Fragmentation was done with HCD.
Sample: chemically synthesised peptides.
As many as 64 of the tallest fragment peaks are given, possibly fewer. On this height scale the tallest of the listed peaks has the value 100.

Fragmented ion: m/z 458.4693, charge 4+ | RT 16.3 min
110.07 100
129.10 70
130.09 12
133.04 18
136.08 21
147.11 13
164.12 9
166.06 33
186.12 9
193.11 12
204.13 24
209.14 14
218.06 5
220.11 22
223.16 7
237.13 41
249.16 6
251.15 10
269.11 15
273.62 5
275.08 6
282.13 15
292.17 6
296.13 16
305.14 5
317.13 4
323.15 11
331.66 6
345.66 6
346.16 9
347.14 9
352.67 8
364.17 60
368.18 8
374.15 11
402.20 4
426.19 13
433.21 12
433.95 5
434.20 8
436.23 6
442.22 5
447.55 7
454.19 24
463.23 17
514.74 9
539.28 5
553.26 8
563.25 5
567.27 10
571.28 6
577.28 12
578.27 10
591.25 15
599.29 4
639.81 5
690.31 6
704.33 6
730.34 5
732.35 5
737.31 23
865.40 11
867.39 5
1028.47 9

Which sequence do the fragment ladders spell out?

Precursor m/z = 458.4693, charge = 4+, neutral mass = 1829.848 Da.

y ions read from the C-terminal end; the starting point is water plus a proton (19.018):
y1 147.11: +128.09 = K
y2 204.13: +57.02 = G
y3 364.17: +160.04 = C(+57.02)
y4 463.23: +99.06 = V
y5 577.28: +114.05 = N
y6 737.31: +160.03 = C(+57.02)
y7 865.40: +128.09 = K
y8 1028.47: +163.07 = Y
Difference between MH+ and the last y ion: 802.39 = residues not identified by this step

Take a proton (1.007) as the start and read the b series from the N-terminus:
b2 237.13: +236.12 = a gap, perhaps H + V
b3 368.18: +131.05 = M
b5 553.26: +185.08 = a gap, perhaps A + N, or G + Q
b6 690.31: +137.05 = H

Across the two ladders, b 690.31 to the complement of y 1028.47: 113.08 = L/I

Result: (236.12 Da)M(185.08 Da)HLYKC(cam)NVC(cam)GK, incomplete where a mass is shown. L stands for leucine or isoleucine, which have the same mass.

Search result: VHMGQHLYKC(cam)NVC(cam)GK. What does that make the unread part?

VH weighs 236.127, for the gap of 236.12.
GQ weighs 185.080, for the gap of 185.08.
The whole peptide comes to 1829.849 Da, against 1829.848 measured.

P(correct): 99%
Matched peaks:
imm(H)	110.07
y1-H2O+	129.10
y1-NH3+	130.09
imm(C(cam))	133.04
imm(Y)	136.08
y1+	147.11
y2-H2O+	186.12
y2+	204.13
a2+	209.14
int. C(cam)G	218.06
int. HL-CO	223.16
b2+	237.13
int. HL	251.15
int. HM	269.11
int. C(cam)N	275.08
int. YK	292.17
int. MGQ	317.13
int. GQH	323.15
b6++	345.66
y3-H2O+	346.16
y3-NH3+	347.14
y3+	364.17
b3+	368.18
int. C(cam)NV	374.15
b7++	402.20
y7++	433.21
int. HMGQ	454.19
y4+	463.23
y8++	514.74
b5+	553.26
y9++	571.28
y5+	577.28
y10++	639.81
b6+	690.31
y12++	732.35
y6+	737.31
y7+	865.40
y8+	1028.47